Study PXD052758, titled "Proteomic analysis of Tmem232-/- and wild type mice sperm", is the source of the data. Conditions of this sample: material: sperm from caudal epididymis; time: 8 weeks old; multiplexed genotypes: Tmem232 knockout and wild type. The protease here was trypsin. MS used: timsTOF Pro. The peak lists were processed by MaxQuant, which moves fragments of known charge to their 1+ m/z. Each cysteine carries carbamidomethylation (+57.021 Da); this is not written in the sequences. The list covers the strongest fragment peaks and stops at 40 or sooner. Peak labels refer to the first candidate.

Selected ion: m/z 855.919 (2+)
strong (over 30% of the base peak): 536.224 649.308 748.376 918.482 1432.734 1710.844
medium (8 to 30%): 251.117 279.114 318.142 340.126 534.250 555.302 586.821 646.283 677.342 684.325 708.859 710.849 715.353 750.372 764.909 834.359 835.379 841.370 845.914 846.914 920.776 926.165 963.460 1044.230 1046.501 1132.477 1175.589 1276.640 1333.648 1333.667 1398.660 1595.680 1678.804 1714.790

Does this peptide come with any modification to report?
No, none.

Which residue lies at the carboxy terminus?
Arginine (R).

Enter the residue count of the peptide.
It has 15 residues.

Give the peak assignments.
y4 (536.224) | y5 (649.308) | y6 (748.376) | y8 (918.482) | y10 (1175.589) | y11 (1276.640) | y12 (1333.648) | y13 (1432.734) | b2 (279.114) | b9 (963.460) | parent-H2O++ (846.914)

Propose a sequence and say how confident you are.
FMVGTEQGIVISCNR
Estimated probability: 99%

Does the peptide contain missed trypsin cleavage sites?
Count: 0.

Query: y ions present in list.
y4, y5, y6, y8, y10, y11, y12 and y13.

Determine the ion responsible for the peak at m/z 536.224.
That's y4 at m/z 536.224, in other words the last 4 residues (SCNR), charge 1+.